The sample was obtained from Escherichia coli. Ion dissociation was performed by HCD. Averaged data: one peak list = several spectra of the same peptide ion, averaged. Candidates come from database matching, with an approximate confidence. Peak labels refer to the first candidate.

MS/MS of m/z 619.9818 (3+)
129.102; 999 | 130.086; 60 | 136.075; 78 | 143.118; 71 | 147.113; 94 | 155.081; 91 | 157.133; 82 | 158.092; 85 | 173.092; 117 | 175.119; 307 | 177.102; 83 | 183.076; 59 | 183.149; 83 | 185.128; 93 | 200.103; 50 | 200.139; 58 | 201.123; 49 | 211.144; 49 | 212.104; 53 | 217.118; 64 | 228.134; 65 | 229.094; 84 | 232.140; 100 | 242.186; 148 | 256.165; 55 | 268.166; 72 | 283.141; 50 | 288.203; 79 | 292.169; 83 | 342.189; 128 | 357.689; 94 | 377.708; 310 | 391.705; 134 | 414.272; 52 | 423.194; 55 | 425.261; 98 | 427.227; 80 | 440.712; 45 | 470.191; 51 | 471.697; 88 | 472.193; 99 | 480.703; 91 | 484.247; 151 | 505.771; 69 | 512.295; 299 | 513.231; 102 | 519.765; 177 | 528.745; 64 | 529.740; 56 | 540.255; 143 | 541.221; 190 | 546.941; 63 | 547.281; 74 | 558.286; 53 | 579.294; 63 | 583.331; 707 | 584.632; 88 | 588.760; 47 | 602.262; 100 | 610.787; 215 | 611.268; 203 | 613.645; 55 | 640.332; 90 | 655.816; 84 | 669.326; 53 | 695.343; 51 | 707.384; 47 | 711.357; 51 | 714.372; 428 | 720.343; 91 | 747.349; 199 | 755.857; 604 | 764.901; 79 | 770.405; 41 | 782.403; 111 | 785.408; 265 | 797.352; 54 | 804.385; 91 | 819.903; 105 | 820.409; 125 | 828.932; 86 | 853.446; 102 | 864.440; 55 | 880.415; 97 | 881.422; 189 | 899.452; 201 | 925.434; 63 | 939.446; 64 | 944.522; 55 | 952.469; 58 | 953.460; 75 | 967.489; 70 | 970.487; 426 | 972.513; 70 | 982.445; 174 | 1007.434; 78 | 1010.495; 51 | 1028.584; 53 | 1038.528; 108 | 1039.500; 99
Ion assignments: y1 +R at 175.119; y2 +L at 288.203; y3 +H at 425.261; y4 +S at 512.295; y5 +A at 583.331; y5++ at 292.169; y6 +M at 714.372; y6++ at 357.689; y7 +A at 785.408; y8 +N at 899.452; y9 +A at 970.487; b2 +LK at 242.186; y1-NH3 at 158.092; y9-H2O at 952.469; y9-NH3 at 953.460
Call: LKA(me3)EDM(ox)AAANAMASHLR (0.99)
Calculated mass: 1856.9237 Da
Explained intensity: 27%
Backbone bonds with an ion: 10 of 16